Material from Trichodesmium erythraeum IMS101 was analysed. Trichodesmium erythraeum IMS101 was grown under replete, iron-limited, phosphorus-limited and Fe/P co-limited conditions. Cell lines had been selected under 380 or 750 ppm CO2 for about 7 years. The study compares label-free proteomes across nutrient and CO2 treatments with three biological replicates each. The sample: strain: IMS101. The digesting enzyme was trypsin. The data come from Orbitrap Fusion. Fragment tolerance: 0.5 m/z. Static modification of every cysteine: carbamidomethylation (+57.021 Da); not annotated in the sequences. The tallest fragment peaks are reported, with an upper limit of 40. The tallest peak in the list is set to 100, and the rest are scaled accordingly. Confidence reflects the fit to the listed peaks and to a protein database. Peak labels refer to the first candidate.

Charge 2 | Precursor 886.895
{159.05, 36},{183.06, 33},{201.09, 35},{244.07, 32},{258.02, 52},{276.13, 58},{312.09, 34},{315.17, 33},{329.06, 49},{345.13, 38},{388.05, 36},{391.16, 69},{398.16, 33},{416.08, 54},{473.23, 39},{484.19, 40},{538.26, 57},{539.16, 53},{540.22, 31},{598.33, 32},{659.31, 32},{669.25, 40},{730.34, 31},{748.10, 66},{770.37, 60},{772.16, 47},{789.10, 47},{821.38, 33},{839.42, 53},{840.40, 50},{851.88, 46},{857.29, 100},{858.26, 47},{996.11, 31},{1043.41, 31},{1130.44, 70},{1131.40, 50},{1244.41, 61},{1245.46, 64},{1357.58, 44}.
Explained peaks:
y2	276.13
y3	391.16
y4	538.26
y5	669.25
y6	770.37
y7	857.29
y8	1043.41
y9	1130.44
y10	1244.41
y11	1357.58
b5	416.08
b8	730.34
b5-H2O	398.16
imm(W)	159.05
y7 isotope	858.26
y9 isotope	1131.40
Rank 1: ATGGEINSWSTMFDEK
Estimated probability: 99%
Mods: none; Molecular formula: C76H113N19O28S; Calculated mass: 1771.7723 Da; Matched intensity: 46%; Bonds covered: 10 of 15; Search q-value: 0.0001; Organism: Trichodesmium erythraeum; Stretches of unproven order: A1-E5, E15-K16